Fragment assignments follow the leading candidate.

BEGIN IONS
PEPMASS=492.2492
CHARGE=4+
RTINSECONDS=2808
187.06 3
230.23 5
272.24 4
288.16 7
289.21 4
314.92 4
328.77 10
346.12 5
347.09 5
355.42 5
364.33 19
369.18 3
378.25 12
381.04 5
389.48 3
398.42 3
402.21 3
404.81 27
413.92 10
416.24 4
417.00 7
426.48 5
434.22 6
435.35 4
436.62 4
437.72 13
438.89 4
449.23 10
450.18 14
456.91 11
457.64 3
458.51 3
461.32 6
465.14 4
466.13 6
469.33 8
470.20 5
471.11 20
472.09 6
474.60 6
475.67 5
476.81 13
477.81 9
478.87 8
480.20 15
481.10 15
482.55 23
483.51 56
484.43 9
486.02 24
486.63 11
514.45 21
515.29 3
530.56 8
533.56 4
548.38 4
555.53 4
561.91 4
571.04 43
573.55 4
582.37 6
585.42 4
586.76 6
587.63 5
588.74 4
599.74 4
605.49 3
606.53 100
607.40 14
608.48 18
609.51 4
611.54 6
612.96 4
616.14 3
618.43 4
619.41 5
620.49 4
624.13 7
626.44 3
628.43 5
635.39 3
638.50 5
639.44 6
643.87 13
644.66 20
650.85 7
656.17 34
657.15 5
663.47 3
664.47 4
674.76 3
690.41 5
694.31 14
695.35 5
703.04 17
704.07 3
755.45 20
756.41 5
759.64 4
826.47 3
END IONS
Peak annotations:
- b5^2, 328.77
- b3, 369.18
- b6^2, 378.25
- y11^3 or b7-18^2, 404.81
- b7^2, 413.92
- y12^3, 437.72
- y3, 449.23
- b12^3, 450.18
- y8^2, 471.11
- y9^2, 514.45
- y10^2, 571.04
- y11^2, 606.53
- y12^2 or b5, 656.17
- y6, 690.41
- b13^2, 703.04
- b6, 755.45
- b6 iso1, 756.41
- b7, 826.47
Call: (cam)-SSHTWVALSHIAGLC(cam)NR, about even, 45%; else SSH(cam)TWVALSHIAGLC(cam)NR, less likely, 25%; else something unlisted, less likely, 30%
Localization is not certain.

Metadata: This one is from Mus musculus. Protease used: trypsin. Setup: Orbitrap Fusion ETD, CID. Fragment m/z values are accurate only to about 0.5.